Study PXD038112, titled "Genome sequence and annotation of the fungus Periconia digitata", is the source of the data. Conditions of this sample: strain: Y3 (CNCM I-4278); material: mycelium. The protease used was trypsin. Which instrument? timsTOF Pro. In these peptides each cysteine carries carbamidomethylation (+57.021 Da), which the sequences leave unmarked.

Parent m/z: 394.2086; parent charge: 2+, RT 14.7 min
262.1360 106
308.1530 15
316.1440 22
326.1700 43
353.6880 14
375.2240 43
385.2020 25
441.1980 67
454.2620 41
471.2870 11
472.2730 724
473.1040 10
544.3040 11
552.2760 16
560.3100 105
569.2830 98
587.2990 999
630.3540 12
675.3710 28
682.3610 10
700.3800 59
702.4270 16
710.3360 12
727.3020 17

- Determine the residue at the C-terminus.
  K, that is, lysine.

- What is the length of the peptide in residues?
  7 residues long.

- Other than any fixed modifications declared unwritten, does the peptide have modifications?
  No, none.

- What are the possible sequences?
  SLDPIDK (prob. 99%)

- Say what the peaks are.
  y(2) (262.1360); b(3) (316.1440); int(LDP) (326.1700); y(3) (375.2240); parent-H2O 2+ (385.2020); y(4)-H2O (454.2620); y(4) (472.2730); y(5)-H2O (569.2830); y(5) (587.2990); y(6)-H2O (682.3610); y(6) (700.3800)

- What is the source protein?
  Plasma membrane ATPase (PDIGIT_LOCUS4221, A0A9W4U9B9), residues 477 to 483.

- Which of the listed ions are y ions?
  y2, y3, y4, y5 and y6.